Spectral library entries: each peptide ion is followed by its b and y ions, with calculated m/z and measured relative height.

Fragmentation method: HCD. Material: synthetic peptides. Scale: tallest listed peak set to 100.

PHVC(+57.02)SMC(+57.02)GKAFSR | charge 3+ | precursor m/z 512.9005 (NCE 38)
175.119	32	y1
235.119	100	b2
247.613	2	b4++
262.151	14	y2
304.679	2	y5++
333.190	7	y6++
334.187	14	b3
409.219	33	y3
413.205	20	y7++
478.726	12	y8++
480.257	89	y4
494.218	7	b4
522.242	14	y9++
581.250	14	b5
602.257	38	y10++
608.352	16	y5
651.791	19	y11++
665.373	61	y6
712.291	2	b6
720.321	6	y12++
825.404	52	y7
956.444	23	y8
1043.476	34	y9
1203.507	19	y10
1302.575	3	y11

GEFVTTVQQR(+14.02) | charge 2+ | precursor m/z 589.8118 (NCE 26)
187.071	11	b2
189.135	3	y1
317.193	5	y2
334.140	47	b3
373.711	4	y6++
423.246	3	y7++
433.208	10	b4
445.252	17	y3
496.780	7	y8++
534.256	6	b5
544.320	16	y4
635.304	2	b6
645.368	32	y5
734.372	1	b7
746.416	100	y6
845.484	25	y7
992.552	8	y8

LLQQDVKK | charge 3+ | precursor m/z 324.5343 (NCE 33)
147.113	100	y1
187.642	11	y3++
227.175	10	b2
275.208	100	y2
374.276	49	y3
489.303	34	y4
617.362	25	y5
745.420	14	y6